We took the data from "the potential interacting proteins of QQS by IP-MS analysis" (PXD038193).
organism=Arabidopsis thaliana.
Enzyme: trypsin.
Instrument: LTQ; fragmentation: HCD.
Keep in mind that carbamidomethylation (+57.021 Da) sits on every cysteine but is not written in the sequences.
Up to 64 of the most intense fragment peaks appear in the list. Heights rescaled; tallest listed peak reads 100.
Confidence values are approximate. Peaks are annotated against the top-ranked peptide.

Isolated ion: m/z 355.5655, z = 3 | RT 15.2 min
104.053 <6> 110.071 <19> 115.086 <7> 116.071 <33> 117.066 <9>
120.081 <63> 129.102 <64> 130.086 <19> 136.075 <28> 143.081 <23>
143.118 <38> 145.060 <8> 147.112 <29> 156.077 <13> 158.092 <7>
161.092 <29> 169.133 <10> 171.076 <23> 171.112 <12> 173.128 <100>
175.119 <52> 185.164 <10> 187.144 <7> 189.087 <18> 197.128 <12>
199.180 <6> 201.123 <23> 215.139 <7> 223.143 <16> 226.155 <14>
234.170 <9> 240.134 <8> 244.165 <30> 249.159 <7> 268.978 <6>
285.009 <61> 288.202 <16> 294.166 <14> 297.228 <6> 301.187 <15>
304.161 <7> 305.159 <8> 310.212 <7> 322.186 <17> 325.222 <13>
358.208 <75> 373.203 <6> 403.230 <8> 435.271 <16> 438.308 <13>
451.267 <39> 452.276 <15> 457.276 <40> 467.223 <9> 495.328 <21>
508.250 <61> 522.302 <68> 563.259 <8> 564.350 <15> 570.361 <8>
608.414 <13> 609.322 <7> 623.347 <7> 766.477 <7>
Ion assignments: 358.208 = y4, 129.102 = y1-18, 457.276 = y5, 143.118 = a2, 244.165 = y2, 147.112 = y1, 495.328 = b5, 130.086 = y1-17, 301.187 = y3, 226.155 = y2-18, 438.308 = KPVL internal, 325.222 = VKP internal, 608.414 = b6, 171.112 = b2, 570.361 = y6, 310.212 = PVL internal, 766.477 = y8
Hits:
1. AVKPVLVGGPK	0.99
Formula: C50H89N13O12
Calculated mass: 1063.6754 Da
Bond coverage: 8 of 10
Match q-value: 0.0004